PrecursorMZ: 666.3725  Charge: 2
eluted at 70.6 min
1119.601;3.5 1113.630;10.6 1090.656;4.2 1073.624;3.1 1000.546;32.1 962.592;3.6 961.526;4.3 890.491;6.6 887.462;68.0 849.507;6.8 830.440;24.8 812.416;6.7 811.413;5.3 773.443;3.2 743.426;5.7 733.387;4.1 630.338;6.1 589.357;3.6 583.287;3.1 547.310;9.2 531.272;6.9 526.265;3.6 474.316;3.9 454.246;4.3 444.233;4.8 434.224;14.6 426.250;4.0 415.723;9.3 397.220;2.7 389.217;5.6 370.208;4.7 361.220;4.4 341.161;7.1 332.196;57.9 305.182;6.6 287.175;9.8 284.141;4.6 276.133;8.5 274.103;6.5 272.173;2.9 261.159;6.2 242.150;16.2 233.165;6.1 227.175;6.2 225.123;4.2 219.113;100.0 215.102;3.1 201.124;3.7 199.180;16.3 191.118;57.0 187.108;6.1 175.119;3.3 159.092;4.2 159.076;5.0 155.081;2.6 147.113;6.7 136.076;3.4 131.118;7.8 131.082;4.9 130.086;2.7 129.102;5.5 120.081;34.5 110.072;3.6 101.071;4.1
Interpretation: AFLLGPWIESAK
P(correct): 0.99
Modified residues: none
Calculated monoisotopic mass: 1330.7285 Da
Matched intensity: 76%
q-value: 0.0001
From protein: Alpha-N-acetylglucosaminidase (PSYICH_LOCUS6745, A0A9P0GD96)
Location: 618-629
Taxon: Psylliodes chrysocephalus
Fragment ions:
1119.601;3.5[?] 1113.630;10.6[y10] 1090.656;4.2[?] 1073.624;3.1[?] 1000.546;32.1[y9] 962.592;3.6[?] 961.526;4.3[?] 890.491;6.6[?] 887.462;68.0[y8] 849.507;6.8[?] 830.440;24.8[y7] 812.416;6.7[?] 811.413;5.3[?] 773.443;3.2[?] 743.426;5.7[?] 733.387;4.1[y6] 630.338;6.1[?] 589.357;3.6[?] 583.287;3.1[?] 547.310;9.2[y5] 531.272;6.9[?] 526.265;3.6[int. PWIE] 474.316;3.9[?] 454.246;4.3[int. LGPW] 444.233;4.8[y8^2+] 434.224;14.6[y4] 426.250;4.0[?] 415.723;9.3[y7^2+] 397.220;2.7[int. PWI] 389.217;5.6[?] 370.208;4.7[?] 361.220;4.4[?] 341.161;7.1[int. GPW] 332.196;57.9[b3] 305.182;6.6[y3] 287.175;9.8[y3-H2O] 284.141;4.6[int. PW] 276.133;8.5[?] 274.103;6.5[?] 272.173;2.9[?] 261.159;6.2[int. FL] 242.150;16.2[?] 233.165;6.1[int. FL-CO] 227.175;6.2[int. LL] 225.123;4.2[?] 219.113;100.0[b2] 215.102;3.1[?] 201.124;3.7[y2-NH3] 199.180;16.3[int. LL-CO] 191.118;57.0[a2] 187.108;6.1[?] 175.119;3.3[?] 159.092;4.2[imm W] 159.076;5.0[int. SA] 155.081;2.6[int. GP] 147.113;6.7[y1] 136.076;3.4[?] 131.118;7.8[?] 131.082;4.9[int. SA-CO] 130.086;2.7[y1-NH3] 129.102;5.5[y1-H2O] 120.081;34.5[imm F] 110.072;3.6[?] 101.071;4.1[?]
Looks chimeric with: LQQLFIDLTLK, 2+, precursor 666.40. Ions: 242.150 -> b2, 370.208 -> b3, 589.357 -> y5, 849.507 -> y7, 962.592 -> y8, 1090.656 -> y9

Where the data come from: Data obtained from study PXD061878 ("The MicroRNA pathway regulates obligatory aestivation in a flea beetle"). The material is from Psylliodes chrysocephalus. Sample details: material: whole body, adult females (pool of 4). Enzymatic digestion was performed using trypsin. Mass spectrometer Q Exactive, fragmentation HCD.